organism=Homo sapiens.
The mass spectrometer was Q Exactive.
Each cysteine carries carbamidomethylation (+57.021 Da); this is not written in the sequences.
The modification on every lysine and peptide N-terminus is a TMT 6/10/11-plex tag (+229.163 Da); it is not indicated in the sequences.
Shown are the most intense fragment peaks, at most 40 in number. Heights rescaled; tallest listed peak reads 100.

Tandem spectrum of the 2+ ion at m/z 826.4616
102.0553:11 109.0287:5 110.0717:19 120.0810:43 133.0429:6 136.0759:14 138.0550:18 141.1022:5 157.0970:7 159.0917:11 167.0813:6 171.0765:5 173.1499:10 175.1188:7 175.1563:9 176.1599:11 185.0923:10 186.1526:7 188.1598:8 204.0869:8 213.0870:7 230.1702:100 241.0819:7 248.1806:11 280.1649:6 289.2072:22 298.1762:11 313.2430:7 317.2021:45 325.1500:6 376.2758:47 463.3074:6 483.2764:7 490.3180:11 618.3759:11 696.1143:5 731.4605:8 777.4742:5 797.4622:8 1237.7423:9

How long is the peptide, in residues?
It has 10 residues.

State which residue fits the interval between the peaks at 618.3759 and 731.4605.
Here the gap is 113.0846, a match for leucine or isoleucine (L/I) with its residue mass of 113.0841.

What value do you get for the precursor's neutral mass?
The m/z less the proton mass (1.00728), all multiplied by 2, is 1650.909 Da.

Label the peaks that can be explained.
230.17 → tag ion
289.21 → a(1)
317.20 → b(1)
376.28 → y(1)
483.28 → b(3)-H3PO4
490.32 → y(2)
618.38 → y(3)
731.46 → y(4)
777.47 → parent-H3PO4++
1237.74 → y(9)-H3PO4

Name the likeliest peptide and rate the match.
SPS[+79.9663]LNLLQNK
Assignment confidence: 95%

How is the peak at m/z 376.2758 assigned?
Ion: y(1). m/z: 376.2758. Corresponds to the last residue (K), charge 1+.

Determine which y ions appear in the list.
y1, y2, y3 and y4.

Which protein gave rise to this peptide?
Receptor-interacting serine/threonine-protein kinase 2 (RIPK2, O43353), residues 529 to 538.

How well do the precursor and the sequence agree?
Compared with the calculated m/z (826.4629), the error amounts to -1.5 ppm.